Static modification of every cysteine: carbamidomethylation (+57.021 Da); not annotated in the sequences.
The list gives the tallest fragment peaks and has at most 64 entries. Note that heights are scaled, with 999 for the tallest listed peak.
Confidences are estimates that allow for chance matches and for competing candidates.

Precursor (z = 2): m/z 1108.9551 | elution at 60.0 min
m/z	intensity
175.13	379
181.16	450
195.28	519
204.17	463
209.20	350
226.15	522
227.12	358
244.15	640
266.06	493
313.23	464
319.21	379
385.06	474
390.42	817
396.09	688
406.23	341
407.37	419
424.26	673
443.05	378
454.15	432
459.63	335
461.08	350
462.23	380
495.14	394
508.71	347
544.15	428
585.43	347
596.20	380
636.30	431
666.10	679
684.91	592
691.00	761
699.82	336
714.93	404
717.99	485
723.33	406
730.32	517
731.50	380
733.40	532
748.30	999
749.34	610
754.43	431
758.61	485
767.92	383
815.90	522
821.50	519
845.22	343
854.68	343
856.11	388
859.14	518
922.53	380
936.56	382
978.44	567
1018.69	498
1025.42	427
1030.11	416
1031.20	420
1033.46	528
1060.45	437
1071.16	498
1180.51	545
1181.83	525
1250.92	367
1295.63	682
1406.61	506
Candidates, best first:
* QDGSAATYQDSDDDGETAAGSR: 99%
Modifications: none | Calculated monoisotopic mass: 2215.8738 Da | Share of listed intensity explained: 23% | Bonds covered: 9 of 21 | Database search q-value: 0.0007 | Source protein: Protein IMPACT homolog (YIH1, P25637) | Protein positions: 188-209 | Species: Saccharomyces cerevisiae | Neutral mass: 2215.896 Da
Fragment annotation:
175.13	379	y1
181.16	450	none
195.28	519	none
204.17	463	none
209.20	350	none
226.15	522	b2-H2O
227.12	358	none
244.15	640	b2
266.06	493	none
313.23	464	none
319.21	379	y3
385.06	474	none
390.42	817	y4
396.09	688	none
406.23	341	none
407.37	419	none
424.26	673	none
443.05	378	none
454.15	432	none
459.63	335	none
461.08	350	y5
462.23	380	none
495.14	394	none
508.71	347	none
544.15	428	none
585.43	347	none
596.20	380	none
636.30	431	none
666.10	679	none
684.91	592	none
691.00	761	none
699.82	336	none
714.93	404	none
717.99	485	none
723.33	406	none
730.32	517	none
731.50	380	none
733.40	532	none
748.30	999	y8
749.34	610	y8 isotope
754.43	431	none
758.61	485	none
767.92	383	none
815.90	522	none
821.50	519	none
845.22	343	none
854.68	343	none
856.11	388	none
859.14	518	none
922.53	380	b9
936.56	382	none
978.44	567	y10
1018.69	498	none
1025.42	427	none
1030.11	416	none
1031.20	420	none
1033.46	528	none
1060.45	437	none
1071.16	498	none
1180.51	545	y12
1181.83	525	none
1250.92	367	none
1295.63	682	y13
1406.61	506	none

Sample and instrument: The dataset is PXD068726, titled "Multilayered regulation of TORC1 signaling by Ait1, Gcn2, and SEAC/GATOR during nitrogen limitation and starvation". The material is from Saccharomyces cerevisiae. Digestion protease: trypsin. The experiment used Orbitrap Fusion Lumos as its mass spectrometer. Fragment m/z values are accurate only to about 0.5.